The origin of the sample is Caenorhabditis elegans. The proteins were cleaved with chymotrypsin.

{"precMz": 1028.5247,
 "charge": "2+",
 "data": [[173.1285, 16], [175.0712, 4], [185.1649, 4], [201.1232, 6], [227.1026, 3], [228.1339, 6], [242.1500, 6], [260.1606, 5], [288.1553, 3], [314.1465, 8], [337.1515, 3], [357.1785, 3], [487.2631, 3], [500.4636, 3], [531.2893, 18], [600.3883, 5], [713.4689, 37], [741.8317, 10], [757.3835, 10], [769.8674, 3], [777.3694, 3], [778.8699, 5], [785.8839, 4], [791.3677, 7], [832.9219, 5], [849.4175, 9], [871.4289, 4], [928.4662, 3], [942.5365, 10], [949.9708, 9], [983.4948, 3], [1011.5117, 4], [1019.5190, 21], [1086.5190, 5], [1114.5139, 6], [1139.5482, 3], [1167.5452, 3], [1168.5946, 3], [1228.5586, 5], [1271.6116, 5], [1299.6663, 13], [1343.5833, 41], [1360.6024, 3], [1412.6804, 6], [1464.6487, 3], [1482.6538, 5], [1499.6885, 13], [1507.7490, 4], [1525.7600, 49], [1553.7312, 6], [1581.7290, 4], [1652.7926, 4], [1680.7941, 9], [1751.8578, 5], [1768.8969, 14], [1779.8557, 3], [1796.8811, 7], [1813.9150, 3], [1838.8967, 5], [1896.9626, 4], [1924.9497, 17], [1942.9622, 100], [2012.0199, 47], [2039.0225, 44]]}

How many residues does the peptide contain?
18 residues in total.

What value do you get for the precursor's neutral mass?
2055.035 Da, where the mass equals 2 times (m/z − 1.00728).

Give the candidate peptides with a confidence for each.
TVSSRPENNENDRVVVQL (prob. 99%)

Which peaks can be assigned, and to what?
173.1285 [a2], 175.0712 [int. SS], 201.1232 [b2], 227.1026 [int. PE], 228.1339 [int. VQ], 242.1500 [y2-H2O], 260.1606 [y2], 288.1553 [b3], 357.1785 [b4-H2O], 531.2893 [b5], 713.4689 [y6], 741.8317 [b13-NH3 2+], 757.3835 [b7], 791.3677 [b14-NH3 2+], 832.9219 [y14-NH3 2+], 849.4175 [b15 2+], 871.4289 [b8], 928.4662 [y16 2+], 942.5365 [y8], 1019.5190 [prec-H2O 2+], 1086.5190 [a10], 1114.5139 [b10], 1168.5946 [y10-NH3], 1228.5586 [b11], 1299.6663 [y11], 1343.5833 [b12], 1482.6538 [b13-NH3], 1499.6885 [b13], 1507.7490 [y13-H2O], 1525.7600 [y13], 1581.7290 [b14-NH3], 1680.7941 [b15-NH3], 1751.8578 [y15-NH3], 1768.8969 [y15], 1779.8557 [b16-NH3], 1796.8811 [b16], 1838.8967 [y16-NH3], 1896.9626 [a17], 1924.9497 [b17]

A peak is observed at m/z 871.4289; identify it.
The peak at m/z 871.4289 is assigned to b8, which represents the first 8 residues (TVSSRPEN), charge 1+.

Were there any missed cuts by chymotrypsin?
Zero.

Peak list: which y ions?
y2, y6, y8, y11, y13, y15 and y16.

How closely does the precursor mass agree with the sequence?
Taking 1028.5245 as the calculated m/z, the error equals +0.2 ppm.